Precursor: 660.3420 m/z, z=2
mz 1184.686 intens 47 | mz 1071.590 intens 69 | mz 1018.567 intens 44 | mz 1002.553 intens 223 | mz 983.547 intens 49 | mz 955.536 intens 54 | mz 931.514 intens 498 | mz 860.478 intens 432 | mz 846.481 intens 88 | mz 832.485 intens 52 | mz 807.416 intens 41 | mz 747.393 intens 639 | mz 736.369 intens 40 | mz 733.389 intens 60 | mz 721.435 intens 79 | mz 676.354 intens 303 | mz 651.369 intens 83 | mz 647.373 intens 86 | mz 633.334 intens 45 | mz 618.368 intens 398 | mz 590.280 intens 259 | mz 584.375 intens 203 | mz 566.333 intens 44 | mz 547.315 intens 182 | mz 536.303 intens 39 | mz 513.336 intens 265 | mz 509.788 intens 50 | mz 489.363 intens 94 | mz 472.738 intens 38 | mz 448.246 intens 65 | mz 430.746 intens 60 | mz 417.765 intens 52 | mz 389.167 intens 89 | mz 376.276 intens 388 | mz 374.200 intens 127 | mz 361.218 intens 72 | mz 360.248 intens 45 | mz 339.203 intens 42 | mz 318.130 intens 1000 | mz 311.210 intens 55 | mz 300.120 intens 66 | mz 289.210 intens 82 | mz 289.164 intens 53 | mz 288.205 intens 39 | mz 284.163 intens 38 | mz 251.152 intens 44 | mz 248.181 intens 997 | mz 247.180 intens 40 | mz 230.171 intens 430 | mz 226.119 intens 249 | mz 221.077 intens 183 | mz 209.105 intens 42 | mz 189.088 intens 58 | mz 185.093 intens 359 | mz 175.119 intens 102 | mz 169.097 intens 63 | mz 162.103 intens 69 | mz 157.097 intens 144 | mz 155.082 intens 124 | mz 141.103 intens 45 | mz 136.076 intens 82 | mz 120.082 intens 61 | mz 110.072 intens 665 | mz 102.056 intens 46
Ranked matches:
#1 [+229.1629]-SMVEALAAPSD - 99%
Theoretical neutral mass: 1318.6642 Da
Precursor mass error: +4.0 ppm
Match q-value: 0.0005
Measured neutral mass: 1318.669 Da
Order not shown by the fragments: S1-M2, S10-D11
Peak labels: 221.077 y2, 318.130 y3, 389.167 y4, 448.246 b2, 547.315 b3, 676.354 b4, 747.393 b5, 860.478 b6, 931.514 b7, 1002.553 b8, 300.120 y3-H2O, 289.210 a1, 832.485 a6, 102.056 imm. E, 230.171 cleaved tag

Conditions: Sample species: Rattus norvegicus. Digested with trypsin. Data were collected with HCD fragmentation on Q Exactive HF.